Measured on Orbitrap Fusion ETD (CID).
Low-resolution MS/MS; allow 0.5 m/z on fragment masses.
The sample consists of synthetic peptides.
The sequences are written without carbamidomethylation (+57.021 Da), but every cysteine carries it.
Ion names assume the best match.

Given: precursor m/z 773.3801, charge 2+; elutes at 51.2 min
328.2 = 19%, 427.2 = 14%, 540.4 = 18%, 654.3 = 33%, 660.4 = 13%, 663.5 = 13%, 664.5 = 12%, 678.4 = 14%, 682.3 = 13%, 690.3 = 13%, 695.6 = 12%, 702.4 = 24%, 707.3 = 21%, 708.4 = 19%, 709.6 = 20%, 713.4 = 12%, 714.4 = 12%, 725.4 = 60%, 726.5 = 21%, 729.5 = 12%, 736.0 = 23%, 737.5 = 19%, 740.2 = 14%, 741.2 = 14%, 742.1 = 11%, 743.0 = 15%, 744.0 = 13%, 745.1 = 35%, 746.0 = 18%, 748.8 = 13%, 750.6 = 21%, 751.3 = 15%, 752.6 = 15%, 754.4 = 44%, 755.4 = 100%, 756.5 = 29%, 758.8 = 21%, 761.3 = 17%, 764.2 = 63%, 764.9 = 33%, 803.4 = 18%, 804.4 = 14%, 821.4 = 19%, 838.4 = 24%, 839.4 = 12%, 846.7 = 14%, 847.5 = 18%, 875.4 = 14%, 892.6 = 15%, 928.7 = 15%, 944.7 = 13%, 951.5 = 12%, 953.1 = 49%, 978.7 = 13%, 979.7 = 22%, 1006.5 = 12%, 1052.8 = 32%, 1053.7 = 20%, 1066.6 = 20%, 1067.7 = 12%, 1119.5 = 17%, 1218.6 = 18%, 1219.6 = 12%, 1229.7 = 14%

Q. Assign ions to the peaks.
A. y(3)+ at 328.2 | y(4)+ at 427.2 | y(5)+ at 540.4 | y(6)+ at 654.3 | y(7)+ at 725.4 | y(8)+ at 838.4 | y(9)+ at 951.5 | y(10)+ at 1066.6 | y(11)+ at 1229.7 | b(7)+ at 821.4 | b(8)+ at 892.6 | b(9)+ at 1006.5 | b(10)+ at 1119.5 | b(11)+ at 1218.6 | b(6)-H2O+ at 690.3 | b(7)-H2O+ at 803.4 | b(8)-NH3+ at 875.4 | prec-H2O++ at 764.2 | y(7)+ 13C at 726.5 | y(8)+ 13C at 839.4 | y(10)+ 13C at 1067.7 | b(11)+ 13C at 1219.6

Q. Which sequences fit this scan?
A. NTTYDLIANIVHDG [secure, 99%]